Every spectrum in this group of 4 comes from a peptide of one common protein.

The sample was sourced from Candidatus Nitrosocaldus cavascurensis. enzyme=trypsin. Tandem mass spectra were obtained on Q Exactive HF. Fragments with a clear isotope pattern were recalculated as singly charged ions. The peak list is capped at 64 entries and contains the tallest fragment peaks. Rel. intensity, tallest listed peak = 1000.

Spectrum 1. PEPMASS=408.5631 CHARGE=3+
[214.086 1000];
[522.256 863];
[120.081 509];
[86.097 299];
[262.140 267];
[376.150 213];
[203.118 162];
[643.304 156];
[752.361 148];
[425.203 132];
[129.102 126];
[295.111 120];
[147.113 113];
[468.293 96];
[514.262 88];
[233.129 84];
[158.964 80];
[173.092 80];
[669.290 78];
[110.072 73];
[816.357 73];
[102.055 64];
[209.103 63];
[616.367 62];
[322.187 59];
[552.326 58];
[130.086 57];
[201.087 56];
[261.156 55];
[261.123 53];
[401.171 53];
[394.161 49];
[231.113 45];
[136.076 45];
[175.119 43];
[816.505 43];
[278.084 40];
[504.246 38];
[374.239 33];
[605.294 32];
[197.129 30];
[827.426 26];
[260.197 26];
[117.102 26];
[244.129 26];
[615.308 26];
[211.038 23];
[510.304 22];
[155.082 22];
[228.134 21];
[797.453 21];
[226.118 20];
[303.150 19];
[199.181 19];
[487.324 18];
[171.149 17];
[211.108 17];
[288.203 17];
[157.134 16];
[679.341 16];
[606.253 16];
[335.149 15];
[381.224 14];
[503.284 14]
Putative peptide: IREDEIAHIK
Posterior probability: 99%
Other possibilities: none
Peak identities: 86.097 immonium L/I; 643.304 b5+; 129.102 y1-H2O+; 147.113 y1+; 468.293 y4+; 514.262 b4+; 110.072 immonium H; 102.055 immonium E; 130.086 y1-NH3+; 827.426 b7+; 260.197 y2+; 615.308 a5+; 381.224 b3-H2O+

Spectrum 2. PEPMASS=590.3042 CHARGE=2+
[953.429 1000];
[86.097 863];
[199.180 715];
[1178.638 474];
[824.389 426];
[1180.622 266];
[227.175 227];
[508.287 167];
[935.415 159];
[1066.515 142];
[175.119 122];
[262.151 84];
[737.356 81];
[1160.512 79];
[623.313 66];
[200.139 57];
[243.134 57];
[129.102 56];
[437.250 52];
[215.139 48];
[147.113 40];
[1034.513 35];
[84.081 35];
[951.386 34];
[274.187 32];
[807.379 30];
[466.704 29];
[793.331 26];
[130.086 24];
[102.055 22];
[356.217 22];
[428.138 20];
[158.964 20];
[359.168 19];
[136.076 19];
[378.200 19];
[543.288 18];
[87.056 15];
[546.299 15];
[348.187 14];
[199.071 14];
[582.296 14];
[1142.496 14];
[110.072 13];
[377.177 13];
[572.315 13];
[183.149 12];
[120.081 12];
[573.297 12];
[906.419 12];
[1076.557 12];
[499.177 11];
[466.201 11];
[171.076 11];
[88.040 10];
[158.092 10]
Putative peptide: IIESNDAYVR
Posterior probability: 99%
Other possibilities: none
Peak identities: 953.429 y8+; 86.097 immonium L/I; 199.180 a2+; 824.389 y7+; 227.175 b2+; 508.287 y4+; 935.415 y8-H2O+; 1066.515 y9+; 175.119 y1+; 737.356 y6+; 623.313 y5+; 243.134 internal IE; 437.250 y3+; 215.139 internal IE-CO; 274.187 y2+; 102.055 immonium E; 356.217 b3+; 136.076 immonium Y; 87.056 immonium N; 906.419 b8+; 88.040 immonium D; 158.092 y1-NH3+

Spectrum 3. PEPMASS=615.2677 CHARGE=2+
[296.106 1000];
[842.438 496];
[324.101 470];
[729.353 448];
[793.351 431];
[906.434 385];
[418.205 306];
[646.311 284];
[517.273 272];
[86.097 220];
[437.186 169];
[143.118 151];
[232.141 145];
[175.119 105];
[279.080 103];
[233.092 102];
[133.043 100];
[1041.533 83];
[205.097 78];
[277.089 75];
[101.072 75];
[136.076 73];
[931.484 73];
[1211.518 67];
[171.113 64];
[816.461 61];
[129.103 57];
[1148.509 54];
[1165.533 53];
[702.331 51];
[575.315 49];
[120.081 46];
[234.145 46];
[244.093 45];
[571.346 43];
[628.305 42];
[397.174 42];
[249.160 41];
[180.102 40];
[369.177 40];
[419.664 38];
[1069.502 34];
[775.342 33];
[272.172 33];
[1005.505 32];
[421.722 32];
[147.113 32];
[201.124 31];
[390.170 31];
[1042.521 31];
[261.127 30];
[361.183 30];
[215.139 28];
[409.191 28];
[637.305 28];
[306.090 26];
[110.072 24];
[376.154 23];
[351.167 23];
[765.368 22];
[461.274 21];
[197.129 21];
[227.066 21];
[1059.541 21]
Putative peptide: C(+57.02)YIM(+15.99)EVGEGR
Posterior probability: 99%
Other possibilities: none
Peak identities: 296.106 a2+; 842.438 y8-CH4SO+; 324.101 b2+; 729.353 y7-CH4SO+; 793.351 y7+; 906.434 y8+; 418.205 y4+; 646.311 y6+; 517.273 y5+; 86.097 immonium L/I; 437.186 b3+; 232.141 y2+; 175.119 y1+; 133.043 a1+; 277.089 internal M(+15.99)E; 136.076 immonium Y; 244.093 internal GEG; 628.305 y6-H2O+; 1069.502 y9+; 775.342 y7-H2O+; 1005.505 y9-CH4SO+; 390.170 internal IM(+15.99)E; 261.127 internal IM(+15.99); 361.183 y3+; 409.191 a3+; 306.090 b2-H2O+; 376.154 internal M(+15.99)EV

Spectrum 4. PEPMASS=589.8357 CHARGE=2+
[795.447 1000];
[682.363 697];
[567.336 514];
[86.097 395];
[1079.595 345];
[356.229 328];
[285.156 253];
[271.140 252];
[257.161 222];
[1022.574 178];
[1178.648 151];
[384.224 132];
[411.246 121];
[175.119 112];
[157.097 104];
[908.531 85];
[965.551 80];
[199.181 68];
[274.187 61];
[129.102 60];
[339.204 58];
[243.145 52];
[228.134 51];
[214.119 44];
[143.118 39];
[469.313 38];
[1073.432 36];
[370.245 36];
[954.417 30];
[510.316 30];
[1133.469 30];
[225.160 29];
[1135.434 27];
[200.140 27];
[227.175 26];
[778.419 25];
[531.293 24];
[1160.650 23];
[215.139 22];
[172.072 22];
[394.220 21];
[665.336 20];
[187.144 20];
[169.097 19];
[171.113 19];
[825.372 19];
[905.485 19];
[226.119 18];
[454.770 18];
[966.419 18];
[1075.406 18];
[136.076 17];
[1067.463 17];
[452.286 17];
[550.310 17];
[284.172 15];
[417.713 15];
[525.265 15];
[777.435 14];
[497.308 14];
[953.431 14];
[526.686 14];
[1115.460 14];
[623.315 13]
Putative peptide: VGGGIIDGVHVR
Posterior probability: 99%
Other possibilities: none
Peak identities: 795.447 y7+; 682.363 y6+; 567.336 y5+; 86.097 immonium L/I; 1079.595 y11+; 356.229 a5+; 285.156 internal GGGI; 271.140 b4+; 257.161 y2-NH3+; 1022.574 y10+; 1178.648 precursor+; 384.224 b5+; 411.246 y3+; 175.119 y1+; 157.097 b2+; 908.531 y8+; 965.551 y9+; 199.181 internal II-CO; 274.187 y2+; 129.102 a2+; 243.145 a4+; 228.134 internal GGI; 214.119 b3+; 143.118 internal GI-CO; 469.313 a6+; 510.316 y4+; 227.175 internal II; 778.419 y7-NH3+; 531.293 y11-H2O++; 172.072 internal GGG; 394.220 y3-NH3+; 665.336 y6-NH3+; 171.113 internal GI; 905.485 b10+; 454.770 y8++; 550.310 y5-NH3+; 777.435 y7-H2O+; 497.308 b6+

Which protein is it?
Putative electron-transfer flavoprotein /FAD-dependent / fixCX-like protein (fixC, A0A2K5AT32).

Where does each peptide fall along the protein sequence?
VGGGIIDGVHVR (130-141), IIESNDAYVR (514-523), IREDEIAHIK (556-565), CYIMEVGEGR (585-594).

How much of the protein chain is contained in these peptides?
The covered part amounts to 42 of 644 residues (7%).